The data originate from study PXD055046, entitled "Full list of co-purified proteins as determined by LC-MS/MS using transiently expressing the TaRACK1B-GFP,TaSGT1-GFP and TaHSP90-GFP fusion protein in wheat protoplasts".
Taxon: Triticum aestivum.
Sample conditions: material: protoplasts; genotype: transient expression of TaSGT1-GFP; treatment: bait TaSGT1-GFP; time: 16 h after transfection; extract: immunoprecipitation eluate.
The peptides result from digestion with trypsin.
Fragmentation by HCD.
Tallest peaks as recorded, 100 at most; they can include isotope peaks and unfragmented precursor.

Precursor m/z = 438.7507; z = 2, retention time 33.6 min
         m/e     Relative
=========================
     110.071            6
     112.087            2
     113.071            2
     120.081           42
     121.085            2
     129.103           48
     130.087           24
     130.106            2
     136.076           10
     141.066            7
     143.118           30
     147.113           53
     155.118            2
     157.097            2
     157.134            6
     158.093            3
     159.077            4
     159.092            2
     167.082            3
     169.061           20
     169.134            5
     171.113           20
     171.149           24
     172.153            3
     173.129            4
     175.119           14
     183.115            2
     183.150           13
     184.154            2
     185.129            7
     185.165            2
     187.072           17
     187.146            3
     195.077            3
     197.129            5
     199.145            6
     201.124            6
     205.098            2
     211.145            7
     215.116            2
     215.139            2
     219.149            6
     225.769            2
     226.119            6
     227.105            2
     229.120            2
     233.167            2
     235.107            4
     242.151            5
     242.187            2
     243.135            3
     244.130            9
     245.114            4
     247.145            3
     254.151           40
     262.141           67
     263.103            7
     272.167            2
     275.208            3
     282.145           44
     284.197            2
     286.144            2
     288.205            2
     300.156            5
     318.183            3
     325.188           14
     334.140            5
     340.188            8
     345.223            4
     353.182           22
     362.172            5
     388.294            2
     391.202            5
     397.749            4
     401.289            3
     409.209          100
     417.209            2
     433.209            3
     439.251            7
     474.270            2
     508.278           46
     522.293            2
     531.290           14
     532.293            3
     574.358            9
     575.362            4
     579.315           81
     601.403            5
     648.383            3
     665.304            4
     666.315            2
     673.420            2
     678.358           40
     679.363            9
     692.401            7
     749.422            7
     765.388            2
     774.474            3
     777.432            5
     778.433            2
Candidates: {"VVFGEIGR": "99%"}
Formula: C40H65N11O11; Calculated mass: 875.4865 Da; Precursor error: +0.4 ppm; Backbone bonds with an ion: 6 of 7; Observed mass: 875.487 Da
Marked peaks:
- 175.119: y1
- 345.223: y3
- 474.270: y4
- 531.290: y5
- 678.358: y6
- 777.432: y7
- 199.145: b2
- 158.093: y1-NH3
- 215.116: y2-NH3
- 171.149: a2
- 112.087: imm(R-NH3)
- 120.081: imm(F)
- 121.085: imm(F) iso1
- 172.153: a2 iso1
- 532.293: y5 iso1
- 679.363: y6 iso1
- 778.433: y7 iso1
Probable second peptide in the scan: EGIAVFDK/2 at m/z 439.73, with y1 147.113, b2 187.072, y2 262.141, b3 300.156, y3 409.209, y4 508.278, y5 579.315, y6 692.401, y7 749.422